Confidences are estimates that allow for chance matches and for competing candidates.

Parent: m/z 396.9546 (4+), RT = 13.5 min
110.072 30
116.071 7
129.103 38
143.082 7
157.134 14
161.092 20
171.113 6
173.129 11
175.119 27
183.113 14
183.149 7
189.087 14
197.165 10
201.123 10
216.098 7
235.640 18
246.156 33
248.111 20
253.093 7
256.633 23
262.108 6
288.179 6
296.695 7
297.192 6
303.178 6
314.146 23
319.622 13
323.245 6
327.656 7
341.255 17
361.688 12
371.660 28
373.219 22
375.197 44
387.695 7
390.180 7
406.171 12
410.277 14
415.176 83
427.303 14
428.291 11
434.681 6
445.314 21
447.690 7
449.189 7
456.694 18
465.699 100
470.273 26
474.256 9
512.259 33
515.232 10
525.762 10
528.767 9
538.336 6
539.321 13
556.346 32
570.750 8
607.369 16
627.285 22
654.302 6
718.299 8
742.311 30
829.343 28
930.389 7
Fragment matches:
110.072 → H immonium
161.092 → internal TS-28
173.129 → internal LS-28
175.119 → y1
183.113 → internal LS-18
189.087 → internal TS
201.123 → internal LS
216.098 → internal SQ
246.156 → y2
248.111 → y6^3
253.093 → internal DH
256.633 → y4^2
314.146 → y5^2
323.245 → b3-18
341.255 → b3
371.660 → y6^2
375.197 → y3
406.171 → y7-18^2
410.277 → b4-18
415.176 → y7^2
428.291 → b4
456.694 → y8-18^2
465.699 → y8^2
512.259 → y4
515.232 → y9^2
528.767 → b10-17^2
538.336 → b5-18
539.321 → b5-17
556.346 → b5
570.750 → y10-17^2
627.285 → y5
742.311 → y6
829.343 → y7
930.389 → y8
Suggested sequence: KVLSQVTSDDHEAR
Confidence: confident
Modifications: none
Formula: C65H109N21O25
Share of listed intensity explained: 69%
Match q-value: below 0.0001
Taxon: Photorhabdus laumondii
Order taken from the database: K1-L3

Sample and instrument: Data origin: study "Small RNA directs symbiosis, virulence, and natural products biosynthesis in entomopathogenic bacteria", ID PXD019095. This one is from Photorhabdus laumondii. Proteins were subjected to digestion with trypsin. Mass spectrometer used: Q Exactive.